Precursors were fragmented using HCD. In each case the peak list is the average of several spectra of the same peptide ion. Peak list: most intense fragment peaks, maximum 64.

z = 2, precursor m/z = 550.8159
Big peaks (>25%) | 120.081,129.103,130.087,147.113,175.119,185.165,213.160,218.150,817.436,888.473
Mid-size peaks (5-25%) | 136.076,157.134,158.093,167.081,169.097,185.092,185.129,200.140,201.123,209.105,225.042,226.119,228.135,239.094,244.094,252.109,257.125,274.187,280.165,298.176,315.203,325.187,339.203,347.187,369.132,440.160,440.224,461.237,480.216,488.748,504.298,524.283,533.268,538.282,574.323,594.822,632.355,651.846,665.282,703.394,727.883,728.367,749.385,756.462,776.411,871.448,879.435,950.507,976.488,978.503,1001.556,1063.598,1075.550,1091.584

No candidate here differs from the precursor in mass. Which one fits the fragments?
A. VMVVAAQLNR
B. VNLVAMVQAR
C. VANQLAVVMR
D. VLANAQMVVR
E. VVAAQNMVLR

Option D: VLANAQMVVR. The counts of b and y ions that match are 2 for A, 2 for B, 3 for C, 9 for D and 3 for E.

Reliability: confident
Ion assignments: 158.093 is y1-NH3, 175.119 is y1, 185.165 is a2, 213.160 is b2, 257.125 is int. ANA, 274.187 is y2, 504.298 is y4, 632.355 is y5, 703.394 is y6, 817.436 is y7, 871.448 is y8-NH3, 888.473 is y8, 1001.556 is y9